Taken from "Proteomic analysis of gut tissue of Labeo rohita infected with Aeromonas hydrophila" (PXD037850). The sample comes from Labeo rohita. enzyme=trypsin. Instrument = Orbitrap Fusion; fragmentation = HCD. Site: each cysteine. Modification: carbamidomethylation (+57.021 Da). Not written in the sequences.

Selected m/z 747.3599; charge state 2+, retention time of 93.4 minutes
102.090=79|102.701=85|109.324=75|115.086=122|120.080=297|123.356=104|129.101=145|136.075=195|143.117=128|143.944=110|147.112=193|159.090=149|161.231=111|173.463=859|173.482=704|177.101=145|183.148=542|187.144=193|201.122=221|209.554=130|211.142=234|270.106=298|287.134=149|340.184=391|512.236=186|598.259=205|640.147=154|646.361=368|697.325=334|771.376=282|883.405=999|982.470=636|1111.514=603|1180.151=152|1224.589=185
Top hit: GDPLEVWVYMER
Estimated probability: 99%
PTMs: none; Calculated mass: 1492.7021 Da; Precursor mass error: +2.1 ppm; Source protein: Collagen alpha-2(IV) chain-like protein (ROHU_029126, A0A498LX83); Measured neutral mass: 1492.705 Da; Stretches of unproven order: G1-P3, Y9-R12
Matched peaks: 136.08 is imm(Y); 159.09 is imm(W); 183.15 is internal PL-CO; 211.14 is internal PL; 270.11 is b_3+; 287.13 is y_2-NH3+; 340.18 is internal PLE; 512.24 is b_5+; 598.26 is y_4+; 697.33 is y_5+; 883.41 is y_6+; 982.47 is y_7+; 1111.51 is y_8+; 1224.59 is y_9+